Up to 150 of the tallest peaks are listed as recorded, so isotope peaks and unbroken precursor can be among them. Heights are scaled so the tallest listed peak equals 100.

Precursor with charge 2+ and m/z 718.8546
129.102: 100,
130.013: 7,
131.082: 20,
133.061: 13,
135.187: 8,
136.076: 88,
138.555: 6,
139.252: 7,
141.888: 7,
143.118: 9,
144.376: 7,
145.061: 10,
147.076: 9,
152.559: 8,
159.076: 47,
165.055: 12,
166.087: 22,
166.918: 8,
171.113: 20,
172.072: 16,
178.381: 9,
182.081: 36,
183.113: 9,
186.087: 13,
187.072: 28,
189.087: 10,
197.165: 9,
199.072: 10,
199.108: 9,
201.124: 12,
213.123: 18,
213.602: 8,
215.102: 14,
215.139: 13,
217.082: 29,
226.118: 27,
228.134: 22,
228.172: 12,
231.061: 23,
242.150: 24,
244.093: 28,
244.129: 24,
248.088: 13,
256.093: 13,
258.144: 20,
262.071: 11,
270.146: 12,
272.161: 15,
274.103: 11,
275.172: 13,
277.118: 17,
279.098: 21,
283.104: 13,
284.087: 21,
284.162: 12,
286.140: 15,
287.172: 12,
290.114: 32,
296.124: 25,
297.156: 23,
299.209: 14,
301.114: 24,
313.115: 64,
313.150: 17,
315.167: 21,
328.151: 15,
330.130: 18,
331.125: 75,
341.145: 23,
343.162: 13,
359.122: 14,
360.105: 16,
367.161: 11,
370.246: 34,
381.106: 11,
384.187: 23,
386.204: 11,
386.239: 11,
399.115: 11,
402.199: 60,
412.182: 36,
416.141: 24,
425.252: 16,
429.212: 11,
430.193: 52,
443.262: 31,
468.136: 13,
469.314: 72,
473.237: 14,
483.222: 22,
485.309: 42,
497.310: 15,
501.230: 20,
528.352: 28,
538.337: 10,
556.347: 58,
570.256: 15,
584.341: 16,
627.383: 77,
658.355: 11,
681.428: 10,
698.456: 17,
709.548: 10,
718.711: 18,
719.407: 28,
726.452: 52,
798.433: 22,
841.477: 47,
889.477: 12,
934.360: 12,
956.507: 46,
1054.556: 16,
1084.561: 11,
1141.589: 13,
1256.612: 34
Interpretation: SAVKGIAVDDQGNY (prob. 0.99)
Explained intensity: 33%; Cleavages seen: 12 of 13; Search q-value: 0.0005; From protein: WD repeat-containing protein 46 (wdr-46, Q19873); Species: Caenorhabditis elegans; Precursor neutral mass: 1435.695 Da
Marked peaks:
immonium Y 136.076
b7 627.383
b6 556.347
b8 726.452
b9 841.477
b2 159.076
b10 956.507
y1 182.081
int. KGIA 370.246
b5 443.262
a6 528.352
y2 296.124
int. DQG 301.114
int. DDQG 416.141
int. GIA 242.150
y2-NH3 279.098
b3 258.144
a2 131.082
int. VDD 330.130
a8 698.456
b5-H2O 425.252
int. AVD 286.140
int. DDQ 359.122
int. AVK 299.209
b12 1141.589
b11 1084.561
b4 386.239
b6-H2O 538.337

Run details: The sample material stems from Caenorhabditis elegans. Meiotic nuclei isolated from young adults; anti-HA immunoprecipitation of SYP-4::HA, SDS-PAGE, in-gel trypsin or chymotrypsin digestion; nanoLC C18 (HSS T3) coupled to Orbitrap Fusion Lumos, positive mode, data-dependent MS/MS; Mascot search with phospho (STY). Recorded for this sample: strain: syp-4::ha(ie29); gfp::cosa-1(meIs8); genotype: HA-tagged SYP-4, GFP-tagged COSA-1; material: meiotic nuclei from germline; time: young adult (48 hours after L1); medium: peptone-enriched nematode growth medium with E. coli OP50; treatment: bait: anti-HA antibody (SYP-4::HA); extract: anti-HA immunoprecipitation, in-gel digestion. Proteolytic enzyme: chymotrypsin.